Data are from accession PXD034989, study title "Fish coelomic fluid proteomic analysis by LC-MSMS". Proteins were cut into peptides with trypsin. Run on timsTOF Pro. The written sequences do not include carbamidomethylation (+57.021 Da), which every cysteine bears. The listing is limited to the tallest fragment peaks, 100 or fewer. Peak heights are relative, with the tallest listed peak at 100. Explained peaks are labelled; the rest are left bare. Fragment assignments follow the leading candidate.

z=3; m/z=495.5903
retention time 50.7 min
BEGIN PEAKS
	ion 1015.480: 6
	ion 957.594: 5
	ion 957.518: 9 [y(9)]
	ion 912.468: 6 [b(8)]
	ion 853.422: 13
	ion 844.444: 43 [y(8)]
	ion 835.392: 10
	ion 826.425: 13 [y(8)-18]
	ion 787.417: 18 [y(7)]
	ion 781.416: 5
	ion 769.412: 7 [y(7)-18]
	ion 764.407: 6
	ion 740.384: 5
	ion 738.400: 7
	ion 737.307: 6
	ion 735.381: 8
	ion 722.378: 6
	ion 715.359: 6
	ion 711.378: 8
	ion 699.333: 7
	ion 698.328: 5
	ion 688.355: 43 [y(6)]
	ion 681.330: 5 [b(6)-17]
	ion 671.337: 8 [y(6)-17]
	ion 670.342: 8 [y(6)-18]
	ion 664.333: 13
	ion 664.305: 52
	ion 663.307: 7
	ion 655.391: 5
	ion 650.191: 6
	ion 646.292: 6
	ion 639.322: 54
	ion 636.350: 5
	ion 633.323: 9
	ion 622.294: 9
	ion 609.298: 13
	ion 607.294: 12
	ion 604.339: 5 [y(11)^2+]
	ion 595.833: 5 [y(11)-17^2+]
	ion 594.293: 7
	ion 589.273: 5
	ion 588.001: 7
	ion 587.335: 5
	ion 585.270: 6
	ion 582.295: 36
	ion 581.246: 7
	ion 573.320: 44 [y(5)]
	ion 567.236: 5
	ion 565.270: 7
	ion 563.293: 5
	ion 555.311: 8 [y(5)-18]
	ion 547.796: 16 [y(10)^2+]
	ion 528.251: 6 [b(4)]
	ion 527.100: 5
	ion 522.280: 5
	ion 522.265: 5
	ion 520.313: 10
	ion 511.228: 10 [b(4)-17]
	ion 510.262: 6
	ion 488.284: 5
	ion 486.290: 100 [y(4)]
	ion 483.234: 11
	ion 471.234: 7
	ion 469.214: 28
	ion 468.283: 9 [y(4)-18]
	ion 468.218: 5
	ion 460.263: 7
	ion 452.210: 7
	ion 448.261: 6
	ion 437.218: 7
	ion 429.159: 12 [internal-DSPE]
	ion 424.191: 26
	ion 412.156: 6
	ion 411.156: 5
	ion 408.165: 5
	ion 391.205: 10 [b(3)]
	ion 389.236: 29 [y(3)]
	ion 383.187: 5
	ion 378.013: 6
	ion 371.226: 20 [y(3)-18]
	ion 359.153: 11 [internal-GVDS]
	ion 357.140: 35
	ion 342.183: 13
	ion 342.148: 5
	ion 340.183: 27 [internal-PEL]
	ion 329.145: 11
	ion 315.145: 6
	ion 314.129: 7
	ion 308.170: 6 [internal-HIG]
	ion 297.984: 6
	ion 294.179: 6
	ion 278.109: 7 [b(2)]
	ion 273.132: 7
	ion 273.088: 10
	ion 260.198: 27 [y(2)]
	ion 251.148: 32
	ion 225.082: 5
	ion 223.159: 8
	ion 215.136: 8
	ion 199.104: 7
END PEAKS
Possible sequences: {"NYIHIGVDSPELK": "90%"}
Modifications: none; Theoretical neutral mass: 1483.7671 Da; Precursor error: -12.1 ppm; Cleavages seen: 10 of 12; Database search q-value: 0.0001; Precursor neutral mass: 1483.749 Da; Order not shown by the fragments: N1-Y2, L12-K13